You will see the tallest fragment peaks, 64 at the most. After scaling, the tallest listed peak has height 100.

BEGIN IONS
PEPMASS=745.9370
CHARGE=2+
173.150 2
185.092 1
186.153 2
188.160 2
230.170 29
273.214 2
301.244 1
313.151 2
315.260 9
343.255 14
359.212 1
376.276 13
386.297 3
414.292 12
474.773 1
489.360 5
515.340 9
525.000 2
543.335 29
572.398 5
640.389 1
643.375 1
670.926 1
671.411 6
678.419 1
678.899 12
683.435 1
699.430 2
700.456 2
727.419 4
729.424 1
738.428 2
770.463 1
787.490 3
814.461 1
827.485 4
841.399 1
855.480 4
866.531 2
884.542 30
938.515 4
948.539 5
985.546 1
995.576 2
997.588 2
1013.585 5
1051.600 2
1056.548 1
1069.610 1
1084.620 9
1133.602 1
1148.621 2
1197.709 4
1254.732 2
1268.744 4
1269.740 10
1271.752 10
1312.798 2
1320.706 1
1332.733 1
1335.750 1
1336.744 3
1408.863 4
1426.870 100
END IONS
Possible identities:
- [TMT6plex]-LAEPSQM[Oxidation]LK[TMT6plex] - 0.99
Modifications: a TMT 6/10/11-plex tag on the N-terminus, oxidation on M7 and a TMT 6/10/11-plex tag on K9
Calculated monoisotopic mass: 1489.8580 Da
Mass error: +1.0 ppm
Explained intensity: 52%
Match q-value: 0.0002
Residues whose order the peaks leave open: none
Fragment matches: 376.276 (y1), 489.360 (y2), 948.539 (y6), 474.773 (y6 2+), 1148.621 (y8), 343.255 (b1), 414.292 (b2), 543.335 (b3), 640.389 (b4), 727.419 (b5), 855.480 (b6), 572.398 (y3-CH4SO), 700.456 (y4-CH4SO), 787.490 (y5-CH4SO), 884.542 (y6-CH4SO), 1013.585 (y7-CH4SO), 1084.620 (y8-CH4SO), 938.515 (b7-CH4SO), 1051.600 (b8-CH4SO), 315.260 (a1), 386.297 (a2), 515.340 (a3), 827.485 (a6), 313.151 (internal-PSQ), 230.170 (cleaved tag)

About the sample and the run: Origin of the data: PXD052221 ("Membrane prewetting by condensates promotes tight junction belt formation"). Organism(s): Canis lupus familiaris. The sample: strain: MDCK-II. The peptides come from proteins digested with trypsin. The instrument was Orbitrap Fusion Lumos.